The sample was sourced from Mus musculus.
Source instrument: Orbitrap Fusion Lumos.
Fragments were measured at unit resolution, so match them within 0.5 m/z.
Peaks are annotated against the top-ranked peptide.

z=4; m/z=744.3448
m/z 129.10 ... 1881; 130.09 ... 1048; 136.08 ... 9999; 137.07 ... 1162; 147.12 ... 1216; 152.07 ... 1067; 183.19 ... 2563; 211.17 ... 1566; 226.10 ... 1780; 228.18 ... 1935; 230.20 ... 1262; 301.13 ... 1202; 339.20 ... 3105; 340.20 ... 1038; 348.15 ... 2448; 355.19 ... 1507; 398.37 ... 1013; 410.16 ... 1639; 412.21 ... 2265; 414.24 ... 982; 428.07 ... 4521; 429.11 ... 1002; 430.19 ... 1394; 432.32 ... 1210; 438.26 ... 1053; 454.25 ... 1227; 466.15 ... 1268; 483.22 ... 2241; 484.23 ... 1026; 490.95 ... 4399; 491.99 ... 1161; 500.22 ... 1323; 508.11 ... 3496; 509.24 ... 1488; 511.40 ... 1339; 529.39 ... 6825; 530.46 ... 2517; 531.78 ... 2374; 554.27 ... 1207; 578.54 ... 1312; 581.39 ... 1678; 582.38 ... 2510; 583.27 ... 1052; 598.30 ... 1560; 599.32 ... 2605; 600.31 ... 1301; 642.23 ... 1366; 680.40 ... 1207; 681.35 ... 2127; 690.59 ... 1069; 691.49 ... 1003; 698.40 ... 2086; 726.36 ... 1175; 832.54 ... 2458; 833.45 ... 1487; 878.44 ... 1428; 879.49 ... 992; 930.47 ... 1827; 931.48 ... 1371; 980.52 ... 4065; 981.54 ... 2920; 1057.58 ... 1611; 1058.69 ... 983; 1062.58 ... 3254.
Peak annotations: none made
Interpretation: unassigned